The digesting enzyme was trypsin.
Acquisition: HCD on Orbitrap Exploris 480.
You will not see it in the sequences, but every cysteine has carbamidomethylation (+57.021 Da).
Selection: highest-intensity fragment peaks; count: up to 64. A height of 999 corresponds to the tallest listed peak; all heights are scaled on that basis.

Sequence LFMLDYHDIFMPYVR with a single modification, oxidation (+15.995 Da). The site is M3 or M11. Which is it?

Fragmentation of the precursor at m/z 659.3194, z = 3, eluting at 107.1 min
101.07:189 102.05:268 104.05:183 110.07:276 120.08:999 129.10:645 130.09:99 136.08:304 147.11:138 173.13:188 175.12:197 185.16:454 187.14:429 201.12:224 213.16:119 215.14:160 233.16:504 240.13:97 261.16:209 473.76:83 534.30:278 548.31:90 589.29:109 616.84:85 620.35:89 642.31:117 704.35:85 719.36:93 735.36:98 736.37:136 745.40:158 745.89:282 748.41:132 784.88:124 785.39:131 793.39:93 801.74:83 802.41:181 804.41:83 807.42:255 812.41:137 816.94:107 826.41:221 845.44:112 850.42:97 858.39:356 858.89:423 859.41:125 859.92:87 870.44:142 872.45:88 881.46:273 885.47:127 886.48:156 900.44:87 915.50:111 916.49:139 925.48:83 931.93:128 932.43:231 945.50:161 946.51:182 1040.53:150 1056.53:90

The observation of y12^2 at 784.88, y6 at 812.41 and y8 at 1040.53 is consistent with M3 and inconsistent with M11. The site is M3: LFM[Oxidation]LDYHDIFMPYVR.

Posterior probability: 99%
Matched peaks: imm. M 104.05, imm. H 110.07, imm. F 120.08, imm. Y 136.08, y1 175.12, a2 233.16, b2 261.16, y4 534.30, y9^2 589.29, b6-CH4SO 735.36, y12^2 784.88, y12^2 iso1 785.39, y6 812.41, y13^2 858.39, y13^2 iso1 858.89, y7 925.48, y14^2 931.93, y14^2 iso1 932.43, y8 1040.53
Likely co-fragmented peptide: VINDRFGIVEGLMTTVHSITATQK, charge 4, m/z 658.35; its peaks: y1 147.11, b2 213.16, b6 745.40, y7 748.41, y8 885.47, b8 915.50